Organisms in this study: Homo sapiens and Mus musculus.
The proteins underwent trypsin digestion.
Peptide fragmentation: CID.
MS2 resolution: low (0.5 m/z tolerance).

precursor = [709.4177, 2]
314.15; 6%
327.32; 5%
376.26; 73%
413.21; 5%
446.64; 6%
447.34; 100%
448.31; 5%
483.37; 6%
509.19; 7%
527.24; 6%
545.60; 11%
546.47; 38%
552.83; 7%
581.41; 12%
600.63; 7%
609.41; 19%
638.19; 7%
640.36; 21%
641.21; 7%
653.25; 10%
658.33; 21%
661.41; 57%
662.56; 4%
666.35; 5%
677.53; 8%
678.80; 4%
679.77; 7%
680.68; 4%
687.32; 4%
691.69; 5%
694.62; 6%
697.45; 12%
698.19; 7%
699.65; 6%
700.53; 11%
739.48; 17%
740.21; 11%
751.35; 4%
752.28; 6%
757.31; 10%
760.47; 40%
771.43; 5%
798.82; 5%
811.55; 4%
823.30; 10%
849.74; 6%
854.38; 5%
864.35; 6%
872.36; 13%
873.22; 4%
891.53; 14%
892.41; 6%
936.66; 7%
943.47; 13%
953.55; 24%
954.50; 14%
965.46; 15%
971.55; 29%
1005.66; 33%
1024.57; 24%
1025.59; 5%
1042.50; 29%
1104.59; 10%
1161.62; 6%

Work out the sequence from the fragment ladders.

The precursor ion (m/z 709.4177, charge 2+) has a neutral mass of 1416.821 Da.

y series, read from the C-terminus, starting from water plus a proton (19.018):
y1 376.26: +357.24 = K(+229.16)
y2 447.34: +71.08 = A
y3 546.47: +99.13 = V
y4 661.41: +114.94 = D
y5 760.47: +99.06 = V
y6 891.53: +131.06 = M
y7 1005.66: +114.13 = N
y8 1104.59: +98.93 = V
Final y -> MH+: 313.24 = a stretch that the mass alone does not identify

Series: b; read from: N-terminus; start: a proton (1.007):
b? 314.15: +313.14 = a stretch that the mass alone does not identify
b? 413.21: +99.06 = V
b? 527.24: +114.03 = N
b? 658.33: +131.09 = M
b? 757.31: +98.98 = V
b? 872.36: +115.05 = D
b? 971.55: +99.19 = V
b? 1042.50: +70.95 = A
Step from the final b ion to the whole peptide (MH+ - H2O): 357.32 = K(+229.16)

So far the sequence reads [gap 313.14]VNMVDVAK(+229.16), with masses in place of the unread parts.

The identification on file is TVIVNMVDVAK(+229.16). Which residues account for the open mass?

313.14 Da is TVI, whose residues add up to 313.200.
Peptide mass: 1416.821 Da (calculated).

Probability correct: 0.99
Labelled peaks:
376.26 → y1 +K(+229.16)
447.34 → y2 +A
546.47 → y3 +V
661.41 → y4 +D
760.47 → y5 +V
891.53 → y6 +M
1005.66 → y7 +N
1104.59 → y8 +V
552.83 → y8^2+
609.41 → y9^2+ +I
314.15 → b3 +TVI
413.21 → b4 +V
527.24 → b5 +N
658.33 → b6 +M
757.31 → b7 +V
872.36 → b8 +D
971.55 → b9 +V
1042.50 → b10 +A
640.36 → b6-H2O
739.48 → b7-H2O
854.38 → b8-H2O
953.55 → b9-H2O
1024.57 → b10-H2O
700.53 → parent-H2O^2+
448.31 → y2 iso1
641.21 → b6-H2O iso1
662.56 → y4 iso1
873.22 → b8 iso1
892.41 → y6 iso1